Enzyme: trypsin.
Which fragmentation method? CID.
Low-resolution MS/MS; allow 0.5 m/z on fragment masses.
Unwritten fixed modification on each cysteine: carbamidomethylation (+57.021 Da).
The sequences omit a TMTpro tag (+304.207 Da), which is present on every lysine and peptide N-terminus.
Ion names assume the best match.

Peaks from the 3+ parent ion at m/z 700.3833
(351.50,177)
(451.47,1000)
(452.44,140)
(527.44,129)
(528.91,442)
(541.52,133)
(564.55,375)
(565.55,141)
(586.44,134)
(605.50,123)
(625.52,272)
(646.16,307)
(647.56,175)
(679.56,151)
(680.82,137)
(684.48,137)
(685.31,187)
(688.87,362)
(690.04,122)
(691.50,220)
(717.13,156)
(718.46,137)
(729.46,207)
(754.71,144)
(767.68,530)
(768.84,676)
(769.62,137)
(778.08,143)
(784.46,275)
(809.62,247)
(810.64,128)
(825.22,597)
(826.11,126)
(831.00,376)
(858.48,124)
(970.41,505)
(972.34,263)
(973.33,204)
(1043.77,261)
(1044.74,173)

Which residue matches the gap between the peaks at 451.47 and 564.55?
Peak-to-peak difference 113.08; matches leucine or isoleucine (L/I), residue mass 113.08.

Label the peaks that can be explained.
451.47: y1 +K
564.55: y2 +L
351.50: y3²⁺ +H
528.91: y6²⁺ +PEE
646.16: y8²⁺ +FS
809.62: b4
1043.77: b6 +FS
768.84: b10²⁺
825.22: b11²⁺ +L
452.44: y1 M+1
565.55: y2 M+1
810.64: b4 M+1
1044.74: b6 M+1

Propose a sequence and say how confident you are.
EIFDFSPEEHLK (0.99)

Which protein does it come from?
Nesprin-2 (SYNE2, Q8WXH0), residues 3917 to 3928.

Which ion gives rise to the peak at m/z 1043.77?
The signal at m/z 1043.77 corresponds to b6, namely the first 6 residues (EIFDFS), charge 1+.

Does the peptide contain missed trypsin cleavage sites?
There are none.

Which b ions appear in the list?
b4, b6, b10 and b11.